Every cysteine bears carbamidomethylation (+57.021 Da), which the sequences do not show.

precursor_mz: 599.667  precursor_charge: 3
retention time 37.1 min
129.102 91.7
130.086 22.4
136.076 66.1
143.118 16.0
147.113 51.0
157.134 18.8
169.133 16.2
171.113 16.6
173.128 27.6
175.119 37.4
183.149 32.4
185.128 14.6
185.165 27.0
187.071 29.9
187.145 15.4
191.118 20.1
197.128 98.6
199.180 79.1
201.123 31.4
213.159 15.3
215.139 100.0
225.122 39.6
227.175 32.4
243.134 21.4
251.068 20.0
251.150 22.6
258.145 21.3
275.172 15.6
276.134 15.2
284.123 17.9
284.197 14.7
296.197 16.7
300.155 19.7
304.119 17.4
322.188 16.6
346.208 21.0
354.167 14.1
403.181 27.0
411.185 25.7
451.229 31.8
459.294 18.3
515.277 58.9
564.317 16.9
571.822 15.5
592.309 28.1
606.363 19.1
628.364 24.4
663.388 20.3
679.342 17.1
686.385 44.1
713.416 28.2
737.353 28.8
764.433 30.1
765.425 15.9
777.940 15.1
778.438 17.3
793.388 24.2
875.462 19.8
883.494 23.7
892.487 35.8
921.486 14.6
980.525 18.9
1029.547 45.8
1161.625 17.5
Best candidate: ELEGLLIHQTGFLAQK
Confidence: confident, 99%
Modified residues: none
Intensity explained: 44%
Backbone bonds with an ion: 13 of 15
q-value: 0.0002
Matched peaks:
y1-H2O+ 129.102
y1-NH3+ 130.086
y1+ 147.113
a2+ 215.139
b2-H2O+ 225.122
b2+ 243.134
y2-NH3+ 258.145
y2+ 275.172
int GLL 284.197
int LEG 300.155
y3+ 346.208
b3-H2O+ 354.167
b4-H2O+ 411.185
y4+ 459.294
y9++ 515.277
y10++ 571.822
y5+ 606.363
y11++ 628.364
y6+ 663.388
y13++ 713.416
y7+ 764.433
y14++ 777.940
y14++ M+1 778.438
y8-NH3+ 875.462
y8+ 892.487
y9+ 1029.547

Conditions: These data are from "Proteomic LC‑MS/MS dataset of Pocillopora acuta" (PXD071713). The sample was taken from Pocillopora acuta. Conditions of this sample: material: whole larvae (pool of 10); time: stage 4 settler. The digestion used trypsin. The instrument was Q Exactive HF, and the fragmentation method was HCD.